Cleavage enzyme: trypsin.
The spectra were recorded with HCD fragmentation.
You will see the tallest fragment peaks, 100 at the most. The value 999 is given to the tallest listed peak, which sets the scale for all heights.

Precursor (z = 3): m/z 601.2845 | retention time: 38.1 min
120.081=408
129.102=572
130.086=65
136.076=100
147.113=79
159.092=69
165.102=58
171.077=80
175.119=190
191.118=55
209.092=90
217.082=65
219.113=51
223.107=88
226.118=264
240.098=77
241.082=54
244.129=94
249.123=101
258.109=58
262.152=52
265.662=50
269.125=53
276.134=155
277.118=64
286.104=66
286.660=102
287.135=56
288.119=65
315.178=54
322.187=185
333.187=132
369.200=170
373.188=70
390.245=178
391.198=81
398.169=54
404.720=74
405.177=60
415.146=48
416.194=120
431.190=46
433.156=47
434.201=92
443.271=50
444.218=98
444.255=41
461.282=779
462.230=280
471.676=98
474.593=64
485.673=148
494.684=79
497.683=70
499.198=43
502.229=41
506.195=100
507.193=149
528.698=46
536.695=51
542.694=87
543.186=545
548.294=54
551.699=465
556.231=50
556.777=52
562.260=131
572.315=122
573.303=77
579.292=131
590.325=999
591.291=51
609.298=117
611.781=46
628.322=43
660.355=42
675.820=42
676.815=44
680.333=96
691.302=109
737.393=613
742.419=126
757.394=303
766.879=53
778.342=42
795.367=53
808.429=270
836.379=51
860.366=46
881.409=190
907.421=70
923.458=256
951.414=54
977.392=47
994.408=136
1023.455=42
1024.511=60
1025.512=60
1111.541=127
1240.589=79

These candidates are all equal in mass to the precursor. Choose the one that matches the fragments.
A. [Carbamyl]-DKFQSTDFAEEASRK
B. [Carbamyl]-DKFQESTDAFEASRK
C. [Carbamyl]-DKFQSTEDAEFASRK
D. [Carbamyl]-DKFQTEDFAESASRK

It's B: [Carbamyl]-DKFQESTDAFEASRK. How many b and y ions does each candidate match? 8 for A, 19 for B, 14 for C and 7 for D.

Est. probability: 0.99
Peak labels:
immonium F	120.081
y1-18	129.102
y1-17	130.086
y1	147.113
internal AF-28	191.118
b3-17(2+)	209.092
internal ES	217.082
internal AF	219.113
internal QE-18	240.098
internal FE-28	249.123
internal QE	258.109
b2-18	269.125
internal FQ	276.134
internal FE	277.118
y5-18(2+)	286.660
b2	287.135
internal TDA	288.119
internal ASR	315.178
y6(2+)	369.200
y3	390.245
y7(2+)	404.720
internal FQE	405.177
b3-18	416.194
b7-18(2+)	431.190
internal ESTD	433.156
b3	434.201
y4-18	443.271
internal EASR	444.218
y4-17	444.255
y4	461.282
y8(2+)	462.230
b4	562.260
y5-18	572.315
y5-17	573.303
y5	590.325
y11-18(2+)	611.781
y12-18(2+)	675.820
b5	691.302
y6	737.393
b6	778.342
y7	808.429
y8	923.458
b8-17	977.392
b8	994.408
y9	1024.511
y9 13C	1025.512
y10	1111.541
y11	1240.589